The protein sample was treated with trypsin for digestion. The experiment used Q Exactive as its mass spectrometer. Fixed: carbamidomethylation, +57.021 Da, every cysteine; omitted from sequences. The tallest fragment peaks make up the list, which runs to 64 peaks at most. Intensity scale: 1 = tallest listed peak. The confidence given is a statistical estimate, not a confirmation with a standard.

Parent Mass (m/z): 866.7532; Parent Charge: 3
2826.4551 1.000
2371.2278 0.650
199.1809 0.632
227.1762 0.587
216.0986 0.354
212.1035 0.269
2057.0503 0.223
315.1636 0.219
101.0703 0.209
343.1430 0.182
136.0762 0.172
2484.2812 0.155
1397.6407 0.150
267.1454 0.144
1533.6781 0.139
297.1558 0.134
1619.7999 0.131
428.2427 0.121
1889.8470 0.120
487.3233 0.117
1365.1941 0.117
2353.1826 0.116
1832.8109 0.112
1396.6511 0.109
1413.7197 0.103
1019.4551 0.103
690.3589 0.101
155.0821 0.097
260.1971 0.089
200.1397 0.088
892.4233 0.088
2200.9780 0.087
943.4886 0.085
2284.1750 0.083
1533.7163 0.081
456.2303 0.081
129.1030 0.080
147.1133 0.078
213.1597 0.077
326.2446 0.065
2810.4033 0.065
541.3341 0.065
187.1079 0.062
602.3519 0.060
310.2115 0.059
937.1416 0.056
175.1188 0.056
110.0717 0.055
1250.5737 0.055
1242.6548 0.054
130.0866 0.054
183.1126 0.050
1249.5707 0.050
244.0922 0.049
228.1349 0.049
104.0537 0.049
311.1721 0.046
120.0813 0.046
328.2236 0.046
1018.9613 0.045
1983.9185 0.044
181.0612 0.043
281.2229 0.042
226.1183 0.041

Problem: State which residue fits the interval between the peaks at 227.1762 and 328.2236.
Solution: They sit 101.0474 apart, and that matches threonine (T) (residue mass 101.0477).

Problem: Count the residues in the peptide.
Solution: A total of 22 residues.

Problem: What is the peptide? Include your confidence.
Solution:
#1 LLTAYFGPAMHFEEVSDLECLR	0.99

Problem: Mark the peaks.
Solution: 104.0537 = immonium M | 110.0717 = immonium H | 120.0813 = immonium F | 136.0762 = immonium Y | 175.1188 = y1 | 199.1809 = a2 | 226.1183 = int. GPA | 227.1762 = b2 | 310.2115 = b3-H2O | 328.2236 = b3 | 690.3589 = y5 | 892.4233 = y7 | 1018.9613 = y17++ | 1019.4551 = y17++ 13C | 1249.5707 = y10 | 1250.5737 = y10 13C | 1396.6511 = y11 | 1533.7163 = y12 | 1832.8109 = y15 | 1889.8470 = y16
Probably mixed in: ILVSQVPGGMLSNLENQLRDQGASDKIDQVLK (4+), giving 147.1133 = y1 | 260.1971 = y2 | 326.2446 = b3 | 487.3233 = y4 | 541.3341 = b5 | 602.3519 = y5 | 2057.0503 = y18 | 2284.1750 = y20 | 2371.2278 = y21 | 2826.4551 = y26